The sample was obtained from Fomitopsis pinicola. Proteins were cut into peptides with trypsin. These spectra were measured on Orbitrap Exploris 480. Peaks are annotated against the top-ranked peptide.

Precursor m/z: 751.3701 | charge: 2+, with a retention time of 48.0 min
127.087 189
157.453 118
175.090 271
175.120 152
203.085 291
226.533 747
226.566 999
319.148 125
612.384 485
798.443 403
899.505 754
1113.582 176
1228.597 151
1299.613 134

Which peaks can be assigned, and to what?
y1 at 175.120 | y5 at 612.384 | y7 at 798.443 | y8 at 899.505 | y10 at 1113.582 | y11 at 1228.597 | b2 at 203.085 | a2 at 175.090

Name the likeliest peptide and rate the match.
1. AMADDVTGEPLVQR: 99%

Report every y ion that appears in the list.
y1, y5, y7, y8, y10 and y11.

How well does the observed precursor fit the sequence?
Error in ppm: +0.9 (calculated m/z 751.3694).

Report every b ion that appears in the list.
b2.

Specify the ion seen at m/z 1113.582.
Ion: y10. m/z: 1113.582. Corresponds to the last 10 residues (DVTGEPLVQR), charge 1+.